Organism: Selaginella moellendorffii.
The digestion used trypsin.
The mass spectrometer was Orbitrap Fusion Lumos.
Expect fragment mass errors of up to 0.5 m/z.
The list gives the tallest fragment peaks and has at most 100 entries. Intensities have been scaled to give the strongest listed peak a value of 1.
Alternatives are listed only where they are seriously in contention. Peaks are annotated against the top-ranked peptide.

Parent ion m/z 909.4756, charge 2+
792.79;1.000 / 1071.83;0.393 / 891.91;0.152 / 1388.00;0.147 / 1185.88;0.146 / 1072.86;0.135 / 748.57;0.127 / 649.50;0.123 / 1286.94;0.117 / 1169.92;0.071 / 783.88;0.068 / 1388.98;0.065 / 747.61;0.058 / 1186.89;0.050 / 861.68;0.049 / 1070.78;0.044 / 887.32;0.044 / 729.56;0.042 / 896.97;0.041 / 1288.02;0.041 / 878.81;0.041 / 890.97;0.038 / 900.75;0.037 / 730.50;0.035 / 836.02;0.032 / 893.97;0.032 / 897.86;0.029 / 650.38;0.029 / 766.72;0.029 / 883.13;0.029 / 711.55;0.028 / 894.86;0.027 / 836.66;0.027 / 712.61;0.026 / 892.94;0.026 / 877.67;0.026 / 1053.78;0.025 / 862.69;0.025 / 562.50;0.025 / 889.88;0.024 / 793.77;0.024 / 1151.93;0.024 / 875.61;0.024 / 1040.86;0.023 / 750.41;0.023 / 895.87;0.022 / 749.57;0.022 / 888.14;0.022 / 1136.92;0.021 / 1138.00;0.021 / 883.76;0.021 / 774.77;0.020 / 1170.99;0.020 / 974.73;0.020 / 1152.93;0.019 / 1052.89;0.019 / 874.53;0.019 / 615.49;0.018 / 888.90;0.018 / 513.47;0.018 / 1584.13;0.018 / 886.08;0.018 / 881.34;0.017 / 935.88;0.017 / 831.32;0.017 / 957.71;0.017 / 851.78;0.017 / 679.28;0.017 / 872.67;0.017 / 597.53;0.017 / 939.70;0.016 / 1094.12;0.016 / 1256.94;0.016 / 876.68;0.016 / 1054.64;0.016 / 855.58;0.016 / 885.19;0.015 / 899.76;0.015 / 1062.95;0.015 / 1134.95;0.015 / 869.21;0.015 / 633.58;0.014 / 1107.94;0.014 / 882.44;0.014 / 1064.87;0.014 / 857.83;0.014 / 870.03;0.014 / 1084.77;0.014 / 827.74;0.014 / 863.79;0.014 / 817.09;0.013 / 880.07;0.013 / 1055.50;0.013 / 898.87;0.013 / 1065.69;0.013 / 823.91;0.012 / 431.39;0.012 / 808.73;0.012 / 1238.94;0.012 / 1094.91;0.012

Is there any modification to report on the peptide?
None to report.

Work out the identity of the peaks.
562.50 y5
649.50 y6
650.38 y6 iso1
729.56 b7-18
747.61 b7
748.57 y7
749.57 y7 iso1
792.79 y15(2+)
861.68 y8
862.69 y8 iso1
900.75 p-18(2+)
1070.78 b10
1071.83 y10
1072.86 y10 iso1
1151.93 b11-18
1169.92 b11
1170.99 b11 iso1
1185.88 y11
1186.89 y11 iso1
1286.94 y12
1288.02 y12 iso1
1388.00 y13
1388.98 y13 iso1

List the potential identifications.
FSPVTTNPIIVSGGWDK 0.99

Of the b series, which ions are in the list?
b7, b10 and b11.

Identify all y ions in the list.
y5, y6, y7, y8, y10, y11, y12, y13 and y15.

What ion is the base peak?
What appears at m/z 792.79 is y15(2+), namely the last 15 residues (PVTTNPIIVSGGWDK), charge 2+.